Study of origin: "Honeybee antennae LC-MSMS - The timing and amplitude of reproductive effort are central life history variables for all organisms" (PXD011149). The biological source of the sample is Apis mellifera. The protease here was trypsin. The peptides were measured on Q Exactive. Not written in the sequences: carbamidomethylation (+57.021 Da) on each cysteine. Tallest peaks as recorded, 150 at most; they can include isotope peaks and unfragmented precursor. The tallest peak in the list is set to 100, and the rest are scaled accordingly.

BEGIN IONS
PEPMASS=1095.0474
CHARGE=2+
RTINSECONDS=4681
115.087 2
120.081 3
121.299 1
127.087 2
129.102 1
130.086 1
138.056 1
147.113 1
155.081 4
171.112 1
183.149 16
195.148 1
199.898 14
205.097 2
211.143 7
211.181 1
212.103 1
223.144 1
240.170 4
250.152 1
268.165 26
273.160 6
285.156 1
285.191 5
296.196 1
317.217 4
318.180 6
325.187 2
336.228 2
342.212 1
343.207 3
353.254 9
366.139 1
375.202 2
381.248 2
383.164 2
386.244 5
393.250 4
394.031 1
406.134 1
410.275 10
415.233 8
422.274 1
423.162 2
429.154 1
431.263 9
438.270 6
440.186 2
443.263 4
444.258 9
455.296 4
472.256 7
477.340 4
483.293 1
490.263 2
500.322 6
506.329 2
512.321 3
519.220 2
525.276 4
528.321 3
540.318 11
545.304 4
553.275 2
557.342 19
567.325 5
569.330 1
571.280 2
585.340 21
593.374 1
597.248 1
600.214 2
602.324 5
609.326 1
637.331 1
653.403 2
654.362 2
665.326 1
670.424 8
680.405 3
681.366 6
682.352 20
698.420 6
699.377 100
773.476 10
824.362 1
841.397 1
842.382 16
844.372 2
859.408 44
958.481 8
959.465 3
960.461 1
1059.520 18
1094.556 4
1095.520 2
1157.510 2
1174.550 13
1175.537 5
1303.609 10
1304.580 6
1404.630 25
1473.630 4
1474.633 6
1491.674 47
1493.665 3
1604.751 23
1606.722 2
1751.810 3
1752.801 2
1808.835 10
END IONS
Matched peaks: [(147.113, "y1 +K"), (317.217, "y3 +GL"), (431.263, "y4 +N"), (545.304, "y5 +N"), (602.324, "y6 +G"), (699.377, "y7 +P"), (859.408, "y8 +C"), (958.481, "y9 +V"), (1059.520, "y10 +T"), (1174.550, "y11 +D"), (1303.609, "y12 +E"), (1404.630, "y13 +T"), (1491.674, "y14 +S"), (1604.751, "y15 +L"), (1751.810, "y16 +F"), (1808.835, "y17 +G"), (171.112, "b2 +LG"), (268.165, "b3 +P"), (381.248, "b4 +L"), (438.270, "b5 +G"), (585.340, "b6 +F"), (698.420, "b7 +L"), (129.102, "y1-H2O"), (130.086, "y1-NH3"), (682.352, "y7-NH3"), (842.382, "y8-NH3"), (1157.510, "y11-NH3"), (1474.633, "y14-NH3"), (250.152, "b3-H2O"), (567.325, "b6-H2O"), (680.405, "b7-H2O"), (240.170, "a3"), (353.254, "a4"), (410.275, "a5"), (557.342, "a6"), (670.424, "a7"), (127.087, "GP-CO internal"), (155.081, "GP internal"), (183.149, "PL-CO internal"), (205.097, "GF internal"), (211.143, "PL internal"), (285.156, "NGL internal"), (318.180, "LGF internal"), (325.187, "GPLG internal"), (383.164, "PGNN internal"), (415.233, "PLGF internal"), (429.154, "CPGN internal"), (440.186, "PGNNG internal"), (553.275, "PGNNGL internal"), (120.081, "F immonium"), (1752.801, "y16 13C")]
ID: LGPLGFLSTEDTVCPGNNGLK
Match confidence: 99%
Monoisotopic mass: 2188.0834 Da
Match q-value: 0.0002
Protein match: Carboxylic ester hydrolase (408395, A0A7M7TEU3)
Measured neutral mass: 2188.080 Da